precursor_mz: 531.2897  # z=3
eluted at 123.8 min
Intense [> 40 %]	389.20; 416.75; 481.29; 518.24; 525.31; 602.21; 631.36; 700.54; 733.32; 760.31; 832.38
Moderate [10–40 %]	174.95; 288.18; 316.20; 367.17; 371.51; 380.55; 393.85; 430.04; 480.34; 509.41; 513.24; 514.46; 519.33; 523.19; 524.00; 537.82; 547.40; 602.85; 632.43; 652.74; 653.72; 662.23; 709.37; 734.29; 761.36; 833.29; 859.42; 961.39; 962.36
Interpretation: [TMT6plex]-MSVDAVEIETLR
Estimated confidence: 0.99
Modifications: a TMT 6/10/11-plex tag on the N-terminus | Formula: C65[13C]4H119N16[15N]O23S | Theoretical neutral mass: 1590.8490 Da | Mass error: -1.1 ppm | Cleavages seen: 9 of 11 | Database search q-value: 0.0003 | Observed mass: 1590.847 Da | Residues whose order the peaks leave open: M1-V3
Peak assignments: 174.95 y1, 288.18 y2, 389.20 y3, 518.24 y4, 631.36 y5, 316.20 y5²⁺, 760.31 y6, 380.55 y6²⁺, 859.42 y7, 523.19 y9²⁺, 547.40 b3, 662.23 b4, 733.32 b5, 367.17 b5²⁺, 832.38 b6, 416.75 b6²⁺, 961.39 b7, 481.29 b7²⁺, 537.82 b8²⁺, 602.21 b9²⁺, 652.74 b10²⁺, 709.37 b11²⁺, 700.54 b11-H2O²⁺, 525.31 prec-H2O³⁺, 519.33 y4 isotope, 632.43 y5 isotope, 734.29 b5 isotope, 761.36 y6 isotope, 833.29 b6 isotope, 962.36 b7 isotope

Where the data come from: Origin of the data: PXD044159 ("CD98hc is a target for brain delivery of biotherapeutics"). The sample is from Homo sapiens. Digestion was done with trypsin. Fragment spectra were generated by CID and measured on Orbitrap Fusion. MS2 resolution: low (0.5 m/z tolerance).